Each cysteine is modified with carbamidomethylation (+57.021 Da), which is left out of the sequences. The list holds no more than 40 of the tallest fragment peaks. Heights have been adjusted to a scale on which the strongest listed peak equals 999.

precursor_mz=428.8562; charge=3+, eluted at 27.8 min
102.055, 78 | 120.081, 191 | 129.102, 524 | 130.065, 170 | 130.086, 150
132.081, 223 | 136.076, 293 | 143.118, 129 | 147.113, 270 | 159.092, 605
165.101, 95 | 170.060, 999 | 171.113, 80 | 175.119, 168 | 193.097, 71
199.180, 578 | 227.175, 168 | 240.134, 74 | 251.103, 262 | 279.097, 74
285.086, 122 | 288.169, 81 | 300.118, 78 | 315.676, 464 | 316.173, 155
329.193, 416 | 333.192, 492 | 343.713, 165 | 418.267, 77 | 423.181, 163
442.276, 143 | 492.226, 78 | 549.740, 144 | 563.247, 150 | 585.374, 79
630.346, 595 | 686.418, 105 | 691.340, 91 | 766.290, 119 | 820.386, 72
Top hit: WDYEKDDWK
Reliability: near certain, 99%
Not ruled out: none
PTMs: none
Explained intensity: 35%
Bonds covered: 7 of 8
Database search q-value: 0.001
Measured neutral mass: 1283.547 Da
Matched peaks:
102.055, 78 Imm-E | 120.081, 191 ? | 129.102, 524 y1-H2O | 130.065, 170 ? | 130.086, 150 y1-NH3
132.081, 223 ? | 136.076, 293 Imm-Y | 143.118, 129 ? | 147.113, 270 y1 | 159.092, 605 Imm-W
165.101, 95 ? | 170.060, 999 ? | 171.113, 80 ? | 175.119, 168 ? | 193.097, 71 ?
199.180, 578 ? | 227.175, 168 ? | 240.134, 74 ? | 251.103, 262 ? | 279.097, 74 ?
285.086, 122 ? | 288.169, 81 ? | 300.118, 78 ? | 315.676, 464 ? | 316.173, 155 ?
329.193, 416 ? | 333.192, 492 y2 | 343.713, 165 ? | 418.267, 77 ? | 423.181, 163 parent-NH3³⁺
442.276, 143 ? | 492.226, 78 y7²⁺ | 549.740, 144 y8²⁺ | 563.247, 150 y4 | 585.374, 79 ?
630.346, 595 ? | 686.418, 105 ? | 691.340, 91 y5 | 766.290, 119 ? | 820.386, 72 y6

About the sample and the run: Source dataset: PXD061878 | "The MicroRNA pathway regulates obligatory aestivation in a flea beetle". The sample is from Psylliodes chrysocephalus. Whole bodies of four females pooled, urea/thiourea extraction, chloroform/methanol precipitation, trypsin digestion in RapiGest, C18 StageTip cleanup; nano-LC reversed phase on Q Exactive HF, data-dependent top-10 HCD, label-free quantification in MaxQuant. Recorded for this sample: material: whole body, adult females (pool of 4). Cleaved with trypsin. Spectra were acquired by HCD fragmentation.